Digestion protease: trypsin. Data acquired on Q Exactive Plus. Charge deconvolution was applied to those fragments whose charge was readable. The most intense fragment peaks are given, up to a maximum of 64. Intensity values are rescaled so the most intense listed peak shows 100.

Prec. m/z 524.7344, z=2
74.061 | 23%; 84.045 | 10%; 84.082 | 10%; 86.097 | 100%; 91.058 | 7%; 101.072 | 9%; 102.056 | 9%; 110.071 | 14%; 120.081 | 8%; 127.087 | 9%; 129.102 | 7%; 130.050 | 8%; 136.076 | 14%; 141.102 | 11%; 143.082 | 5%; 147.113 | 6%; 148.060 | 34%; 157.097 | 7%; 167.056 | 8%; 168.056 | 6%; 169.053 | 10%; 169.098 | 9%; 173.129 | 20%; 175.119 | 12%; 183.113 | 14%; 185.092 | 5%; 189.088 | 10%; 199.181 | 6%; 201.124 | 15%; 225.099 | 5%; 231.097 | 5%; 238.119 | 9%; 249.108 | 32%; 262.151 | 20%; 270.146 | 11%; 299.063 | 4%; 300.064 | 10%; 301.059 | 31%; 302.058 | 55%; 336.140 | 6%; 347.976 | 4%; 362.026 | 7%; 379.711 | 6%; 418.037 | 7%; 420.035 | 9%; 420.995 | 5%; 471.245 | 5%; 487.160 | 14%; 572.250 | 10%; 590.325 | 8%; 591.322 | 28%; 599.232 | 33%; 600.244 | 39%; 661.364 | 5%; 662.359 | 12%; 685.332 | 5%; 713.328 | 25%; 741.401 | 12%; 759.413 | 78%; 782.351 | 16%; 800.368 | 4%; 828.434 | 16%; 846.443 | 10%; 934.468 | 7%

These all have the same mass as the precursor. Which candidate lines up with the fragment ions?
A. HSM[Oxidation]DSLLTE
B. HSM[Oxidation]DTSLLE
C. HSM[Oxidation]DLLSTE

Best fit: C
Count the b and y ions that match: 5 for A, 3 for B and 8 for C.

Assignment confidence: secure, 99%
Fragment ions:
| m/z | ion |
|---|---|
| 148.06 | y1 |
| 249.11 | y2 |
| 336.14 | y3 |
| 225.10 | b2 |
| 487.16 | b4 |
| 600.24 | b5 |
| 713.33 | b6 |
| 800.37 | b7 |
| 130.05 | y1-H2O |
| 231.10 | y2-H2O |
| 782.35 | b7-H2O |
| 572.25 | a5 |
| 685.33 | a6 |
| 74.06 | Imm-T |
| 84.05 | Imm-E-H2O |
| 86.10 | Imm-L/I |
| 102.06 | Imm-E |
| 110.07 | Imm-H |